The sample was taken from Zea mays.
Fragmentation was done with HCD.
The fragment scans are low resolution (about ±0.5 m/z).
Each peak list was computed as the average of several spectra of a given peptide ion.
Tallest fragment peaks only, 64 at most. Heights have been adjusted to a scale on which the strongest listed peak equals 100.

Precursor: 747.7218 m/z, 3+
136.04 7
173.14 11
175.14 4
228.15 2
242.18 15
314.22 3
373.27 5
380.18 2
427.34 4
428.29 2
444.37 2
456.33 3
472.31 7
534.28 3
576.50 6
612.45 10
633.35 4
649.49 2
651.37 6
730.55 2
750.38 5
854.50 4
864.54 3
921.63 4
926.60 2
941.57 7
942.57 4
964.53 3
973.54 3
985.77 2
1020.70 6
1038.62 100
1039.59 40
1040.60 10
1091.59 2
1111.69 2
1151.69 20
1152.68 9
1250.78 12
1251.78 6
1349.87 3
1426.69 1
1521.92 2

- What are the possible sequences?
  ALGVDYTGDVVIPSLESHNVR
Confidence: confident, 99%

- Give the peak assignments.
  y1 175.14, y5 612.45, y7 854.50, y8 941.57, y9 1038.62, y10 1151.69, y10 2+ 576.50, y11 1250.78, y12 1349.87, y14 1521.92, b3 242.18, b5 456.33, b10-H2O 973.54, a9 864.54, Y immonium 136.04, y8 M+1 942.57, y9 M+1 1039.59, y10 M+1 1152.68, y11 M+1 1251.78

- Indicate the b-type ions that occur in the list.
  b3 and b5.